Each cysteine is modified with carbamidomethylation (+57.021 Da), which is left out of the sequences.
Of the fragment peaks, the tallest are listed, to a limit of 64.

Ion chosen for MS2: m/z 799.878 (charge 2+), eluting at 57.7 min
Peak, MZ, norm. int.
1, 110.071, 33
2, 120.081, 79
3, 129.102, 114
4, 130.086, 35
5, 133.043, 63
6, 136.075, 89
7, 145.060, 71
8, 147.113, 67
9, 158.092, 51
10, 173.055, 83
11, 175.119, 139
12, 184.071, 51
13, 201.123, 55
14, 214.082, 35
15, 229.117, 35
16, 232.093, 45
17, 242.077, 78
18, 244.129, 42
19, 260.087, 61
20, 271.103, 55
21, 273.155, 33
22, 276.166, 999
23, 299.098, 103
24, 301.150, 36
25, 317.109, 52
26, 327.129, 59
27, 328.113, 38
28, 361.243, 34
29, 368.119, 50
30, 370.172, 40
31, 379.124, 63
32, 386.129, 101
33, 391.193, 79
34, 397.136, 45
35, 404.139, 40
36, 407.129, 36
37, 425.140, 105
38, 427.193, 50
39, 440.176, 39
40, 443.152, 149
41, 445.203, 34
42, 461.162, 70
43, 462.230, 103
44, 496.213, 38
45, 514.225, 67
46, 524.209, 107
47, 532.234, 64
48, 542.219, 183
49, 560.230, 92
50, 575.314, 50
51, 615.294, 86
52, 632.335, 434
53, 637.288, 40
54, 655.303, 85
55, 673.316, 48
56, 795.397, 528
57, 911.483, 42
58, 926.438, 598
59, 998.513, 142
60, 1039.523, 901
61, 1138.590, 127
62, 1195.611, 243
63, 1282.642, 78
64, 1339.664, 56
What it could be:
1. DGSGSGVLMYGLADTR, very strong, 99%
Chemical formula: C66H107N19O25S; Calculated mass: 1597.7406 Da; Share of listed intensity explained: 77%; Bond coverage: 14 of 15; From protein: Iron starvation induced protein (ISIP2A, B7FYL2); Order not fixed by the main ion series: D1-G2
Assigned peaks: 136.075 Imm-Y, 145.060 a2, 158.092 y1-NH3, 173.055 b2, 175.119 y1, 232.093 a3, 242.077 b3-H2O, 244.129 internal SGV, 260.087 b3, 276.166 y2, 299.098 b4-H2O, 301.150 internal GSGV, 317.109 b4, 386.129 b5-H2O, 391.193 y3, 404.139 b5, 443.152 b6-H2O, 445.203 y4-NH3, 461.162 b6, 462.230 y4, 532.234 a7, 542.219 b7-H2O, 560.230 b7, 575.314 y5, 632.335 y6, 655.303 b8-H2O, 673.316 b8, 795.397 y7, 926.438 y8, 1039.523 y9, 1138.590 y10, 1195.611 y11, 1282.642 y12, 1339.664 y13

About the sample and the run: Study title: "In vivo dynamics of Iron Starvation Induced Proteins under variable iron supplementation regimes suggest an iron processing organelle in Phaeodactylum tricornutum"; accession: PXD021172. The sample analysed here came from Phaeodactylum tricornutum. Protein cleavage by trypsin. The measurements were made on Q Exactive Plus.